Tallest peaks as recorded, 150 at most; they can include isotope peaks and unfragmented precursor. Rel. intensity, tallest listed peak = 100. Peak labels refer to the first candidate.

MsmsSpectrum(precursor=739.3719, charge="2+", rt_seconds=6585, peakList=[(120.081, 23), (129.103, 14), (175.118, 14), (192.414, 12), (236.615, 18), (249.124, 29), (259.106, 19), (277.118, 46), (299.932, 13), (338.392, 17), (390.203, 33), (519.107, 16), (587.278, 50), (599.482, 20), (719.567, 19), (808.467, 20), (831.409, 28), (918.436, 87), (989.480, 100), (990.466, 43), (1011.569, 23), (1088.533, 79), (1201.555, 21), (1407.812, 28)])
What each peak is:
175.118 → y1 +R
587.278 → y5
831.409 → y7 +MI
918.436 → y8 +S
989.480 → y9 +A
1088.533 → y10 +V
277.118 → b2 +EF
390.203 → b3 +L
259.106 → b2-H2O
249.124 → a2
120.081 → Imm-F
Candidate sequences:
  EFLVASMIPDAER	confident
Calculated mass: 1476.7283 Da
Share of listed intensity explained: 66%
Bond coverage: 7 of 12
Observed mass: 1476.729 Da
Order not shown by the fragments: E1-F2, M7-I8, P9-E12

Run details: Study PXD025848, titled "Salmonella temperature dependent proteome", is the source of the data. The sample analysed here came from Salmonella enterica subsp. enterica serovar Typhimurium str. 14028S. Sample conditions: strain: 14028s (NCTC 12023); genotype: wild type; material: whole cell lysate; treatment: growth temperature 20 °C; medium: LB medium. For digestion, trypsin was used. MS used: Q Exactive.